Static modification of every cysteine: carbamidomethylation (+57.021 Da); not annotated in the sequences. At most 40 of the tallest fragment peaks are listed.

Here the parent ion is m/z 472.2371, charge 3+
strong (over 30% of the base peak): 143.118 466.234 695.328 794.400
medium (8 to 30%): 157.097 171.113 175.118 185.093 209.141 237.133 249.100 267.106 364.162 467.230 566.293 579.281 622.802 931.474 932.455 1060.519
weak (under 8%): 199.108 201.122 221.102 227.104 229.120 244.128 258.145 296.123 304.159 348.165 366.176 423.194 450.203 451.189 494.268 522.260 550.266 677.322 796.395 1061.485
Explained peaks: 175.118 y1 +R; 304.159 y2 +E; 467.230 y3 +Y; 566.293 y4 +V; 695.328 y5 +E; 348.165 y5²⁺; 794.400 y6 +V; 931.474 y7 +H; 466.234 y7²⁺; 1060.519 y8 +E; 579.281 y9²⁺ +P; 622.802 y10²⁺ +S; 171.113 b2 +GL; 258.145 b3 +S; 450.203 y3-NH3; 677.322 y5-H2O; 143.118 a2; 157.097 int. SP-CO; 185.093 int. SP; 199.108 int. PE-CO; 201.122 int. LS; 209.141 int. HV-CO; 227.104 int. PE; 229.120 int. VE; 237.133 int. HV; 249.100 int. EH-H2O; 267.106 int. EH; 364.162 int. PEH; 366.176 int. EHV
Leading candidate: GLSPEHVEVYER
ID confidence: 0.99
PTMs: none
Elemental formula: C62H95N17O21
Precursor error: +0.4 ppm
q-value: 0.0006
Source protein: Protamine-2 (PRM2, P04554)
Precursor neutral mass: 1413.689 Da
Specificity: one end was not made by the enzyme

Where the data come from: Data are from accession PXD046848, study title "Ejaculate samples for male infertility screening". Source species: Homo sapiens. Experimental condition: material: spermatozoa; clinical group: healthy normozoospermic fertile. Enzyme: trypsin. The spectra were recorded on Q Exactive HF.